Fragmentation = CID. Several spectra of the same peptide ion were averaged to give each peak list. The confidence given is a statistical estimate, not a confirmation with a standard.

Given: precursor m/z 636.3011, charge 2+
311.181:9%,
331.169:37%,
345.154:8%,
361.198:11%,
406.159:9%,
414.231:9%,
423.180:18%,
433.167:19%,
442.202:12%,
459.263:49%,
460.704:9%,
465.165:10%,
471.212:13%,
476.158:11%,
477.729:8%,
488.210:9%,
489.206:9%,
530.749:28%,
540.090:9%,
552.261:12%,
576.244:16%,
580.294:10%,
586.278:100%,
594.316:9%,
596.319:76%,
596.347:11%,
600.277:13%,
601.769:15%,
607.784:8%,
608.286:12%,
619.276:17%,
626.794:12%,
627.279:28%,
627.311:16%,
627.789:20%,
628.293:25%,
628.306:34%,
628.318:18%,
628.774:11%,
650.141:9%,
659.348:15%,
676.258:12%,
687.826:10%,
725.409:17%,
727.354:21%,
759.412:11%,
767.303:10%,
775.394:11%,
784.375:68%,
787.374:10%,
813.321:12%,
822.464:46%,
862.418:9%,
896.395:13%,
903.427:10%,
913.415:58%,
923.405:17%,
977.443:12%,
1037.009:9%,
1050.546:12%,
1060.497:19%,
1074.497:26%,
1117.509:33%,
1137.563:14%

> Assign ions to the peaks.
ion	m/z
y4	459.263
b5	488.210
y9++	530.749
y5	596.319
y11++	607.784
y11++ isotope	608.286
prec-H2O++	627.279
prec-NH3++	627.789
prec-NH3++ isotope	628.293
b7	676.258
y6	727.354
y7	784.375
b8	813.321
y8-NH3	896.395
y8	913.415
y9	1060.497
y10	1117.509

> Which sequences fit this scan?
GPGFEGMHVQGR (0.99)